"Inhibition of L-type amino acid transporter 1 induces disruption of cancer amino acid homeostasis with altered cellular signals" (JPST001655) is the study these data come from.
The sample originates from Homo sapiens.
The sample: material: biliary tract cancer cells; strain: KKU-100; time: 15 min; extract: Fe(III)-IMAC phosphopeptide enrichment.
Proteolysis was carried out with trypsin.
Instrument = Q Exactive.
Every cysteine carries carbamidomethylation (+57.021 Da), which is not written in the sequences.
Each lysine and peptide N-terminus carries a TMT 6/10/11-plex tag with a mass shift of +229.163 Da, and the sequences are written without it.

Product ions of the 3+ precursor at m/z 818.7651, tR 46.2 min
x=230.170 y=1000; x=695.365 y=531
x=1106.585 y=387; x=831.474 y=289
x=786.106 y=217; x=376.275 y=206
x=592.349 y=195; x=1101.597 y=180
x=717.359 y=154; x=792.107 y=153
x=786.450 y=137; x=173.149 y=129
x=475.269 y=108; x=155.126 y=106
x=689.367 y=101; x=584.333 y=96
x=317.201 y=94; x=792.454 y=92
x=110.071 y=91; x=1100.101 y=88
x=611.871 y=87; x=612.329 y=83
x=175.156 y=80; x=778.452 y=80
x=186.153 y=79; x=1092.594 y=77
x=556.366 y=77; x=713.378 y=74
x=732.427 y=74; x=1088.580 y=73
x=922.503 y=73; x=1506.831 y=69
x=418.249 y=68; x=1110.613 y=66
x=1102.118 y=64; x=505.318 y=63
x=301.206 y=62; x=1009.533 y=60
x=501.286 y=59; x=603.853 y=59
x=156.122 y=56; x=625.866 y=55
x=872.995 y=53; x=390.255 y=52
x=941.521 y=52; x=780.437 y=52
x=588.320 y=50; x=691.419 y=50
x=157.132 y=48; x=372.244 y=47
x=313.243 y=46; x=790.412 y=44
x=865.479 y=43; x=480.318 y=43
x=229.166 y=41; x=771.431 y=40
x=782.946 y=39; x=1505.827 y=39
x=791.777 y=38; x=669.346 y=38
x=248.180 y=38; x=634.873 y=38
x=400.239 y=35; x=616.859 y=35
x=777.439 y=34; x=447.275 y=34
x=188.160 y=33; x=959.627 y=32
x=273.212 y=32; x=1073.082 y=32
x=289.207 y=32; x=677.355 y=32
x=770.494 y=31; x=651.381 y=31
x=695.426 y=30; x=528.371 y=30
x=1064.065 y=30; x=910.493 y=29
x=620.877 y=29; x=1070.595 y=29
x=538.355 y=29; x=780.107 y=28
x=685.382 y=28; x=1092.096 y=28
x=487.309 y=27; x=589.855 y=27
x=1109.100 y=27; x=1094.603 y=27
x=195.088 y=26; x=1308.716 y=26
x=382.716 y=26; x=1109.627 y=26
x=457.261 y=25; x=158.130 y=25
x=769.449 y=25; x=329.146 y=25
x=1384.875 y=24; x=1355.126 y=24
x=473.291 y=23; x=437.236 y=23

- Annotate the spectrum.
  y(1) (376.275), y(2) (505.318), y(3) (592.349), y(4) (691.419), y(5) (778.452), y(6) (865.479), y(7) (922.503), y(8) (1009.533), y(9) (1106.585), y(10)(2+) (732.427), y(11)(2+) (782.946), y(12)(2+) (831.474), b(1) (317.201), b(2) (418.249), b(3) (475.269), b(4) (612.329), y(2)-H2O (487.309), y(9)-H2O (1088.580), y(13)-H3PO4(2+) (872.995), y(14)-H3PO4(2+) (941.521), b(2)-H2O (400.239), b(3)-H2O (457.261), b(5)-H3PO4 (695.365), b(8)-H3PO4(2+) (625.866), a(1) (289.207), a(2) (390.255), a(3) (447.275), a(4) (584.333), prec-H3PO4(3+) (786.106), int GH (195.088), int PSGS (329.146), int PTK-H2O (538.355), int PTK (556.366), imm H (110.071), tag ion (230.170)

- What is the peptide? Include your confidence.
  STGHT[Phospho]PTKPSGSSVSEK, probability 0.98